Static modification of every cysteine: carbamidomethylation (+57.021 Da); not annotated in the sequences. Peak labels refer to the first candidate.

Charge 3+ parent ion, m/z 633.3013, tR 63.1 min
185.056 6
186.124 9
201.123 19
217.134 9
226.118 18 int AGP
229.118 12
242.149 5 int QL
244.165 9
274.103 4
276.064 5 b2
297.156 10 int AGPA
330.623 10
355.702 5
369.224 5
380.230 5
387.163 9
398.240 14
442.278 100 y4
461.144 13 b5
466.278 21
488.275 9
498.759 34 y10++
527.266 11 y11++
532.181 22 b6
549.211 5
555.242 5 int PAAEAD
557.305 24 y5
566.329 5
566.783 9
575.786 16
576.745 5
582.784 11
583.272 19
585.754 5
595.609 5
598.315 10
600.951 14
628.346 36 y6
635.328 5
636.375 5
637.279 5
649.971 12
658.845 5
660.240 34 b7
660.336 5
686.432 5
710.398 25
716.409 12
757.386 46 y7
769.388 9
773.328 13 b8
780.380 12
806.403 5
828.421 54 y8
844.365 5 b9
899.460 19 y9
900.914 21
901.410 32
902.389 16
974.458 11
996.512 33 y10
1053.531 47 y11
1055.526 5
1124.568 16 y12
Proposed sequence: DCGGAAQLAGPAAEADPLGR selected as M+1 [strong, 90%]
PTMs: only the fixed ones | Chemical formula: C77H125N25O29S | Matched intensity: 56% | Protein: E3 ubiquitin-protein ligase RNF114 (RNF114, Q9Y508) | Location: 7-26 | Species: Homo sapiens | Precursor neutral mass: 1896.882 Da (M+1 peak) | Order not shown by the fragments: D1-C2, G3-A5, P17-R20

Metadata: Origin (species): Homo sapiens. Baseline phosphoproteomics of a panel of eight colorectal cancer cell lines representing three CRC transcriptional subtypes. Label-free single-shot LC-MS/MS after HAMMOC phosphopeptide enrichment is used to compare cell lines. Digestion: trypsin. The fragments were produced by HCD.